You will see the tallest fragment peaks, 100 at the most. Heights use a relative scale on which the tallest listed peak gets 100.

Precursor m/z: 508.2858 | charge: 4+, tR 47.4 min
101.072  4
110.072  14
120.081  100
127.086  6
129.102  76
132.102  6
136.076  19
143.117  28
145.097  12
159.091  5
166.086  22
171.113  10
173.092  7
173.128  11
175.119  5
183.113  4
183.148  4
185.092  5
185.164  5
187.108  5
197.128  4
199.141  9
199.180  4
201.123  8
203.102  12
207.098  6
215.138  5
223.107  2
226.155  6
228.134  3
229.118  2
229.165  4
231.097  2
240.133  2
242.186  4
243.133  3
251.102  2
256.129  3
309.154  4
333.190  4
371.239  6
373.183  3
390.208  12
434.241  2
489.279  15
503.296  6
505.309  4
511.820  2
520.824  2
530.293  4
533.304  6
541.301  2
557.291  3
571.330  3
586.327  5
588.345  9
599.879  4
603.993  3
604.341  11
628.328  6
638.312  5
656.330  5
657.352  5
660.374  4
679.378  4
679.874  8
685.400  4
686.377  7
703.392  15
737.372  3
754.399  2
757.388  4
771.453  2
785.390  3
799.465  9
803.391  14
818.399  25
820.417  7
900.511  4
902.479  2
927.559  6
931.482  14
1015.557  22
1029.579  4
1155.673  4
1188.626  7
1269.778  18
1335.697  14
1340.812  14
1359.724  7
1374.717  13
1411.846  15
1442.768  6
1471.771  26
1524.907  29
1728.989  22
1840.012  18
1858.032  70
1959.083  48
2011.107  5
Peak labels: {"175.119": "y1 +R", "390.208": "y3 +NT", "489.279": "y4 +V", "588.345": "y5 +V", "818.399": "y7 +DD", "931.482": "y8 +I", "530.293": "y9(2+) +K", "1728.989": "y15", "1858.032": "y16 +E", "1959.083": "y17 +T", "173.092": "b2 +AT", "1442.768": "b13", "373.183": "y3-17", "1840.012": "y16-18", "145.097": "a2", "1015.557": "precursor(2+)"}
Top candidate: ATETVRSILKIDDVVNTR
Confidence: near certain
Mods: none
Theoretical neutral mass: 2029.1168 Da
Explained intensity: 28%
Backbone bonds with an ion: 10 of 17
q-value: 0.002
Source protein: T-complex protein 1 subunit delta (Cct4, P80315)
Position in protein: 522-539
Order taken from the database: T4-L9, N16-T17

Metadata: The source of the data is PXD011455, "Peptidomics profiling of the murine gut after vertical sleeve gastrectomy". Sample organism: Mus musculus. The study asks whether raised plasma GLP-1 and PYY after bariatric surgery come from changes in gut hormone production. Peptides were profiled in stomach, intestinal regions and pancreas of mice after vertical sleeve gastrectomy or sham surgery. Sample details: extract: 80% acetonitrile supernatant, HLB solid phase extraction, reduced and alkylated peptides. The peptides were measured without protease digestion. Data acquired on Q Exactive.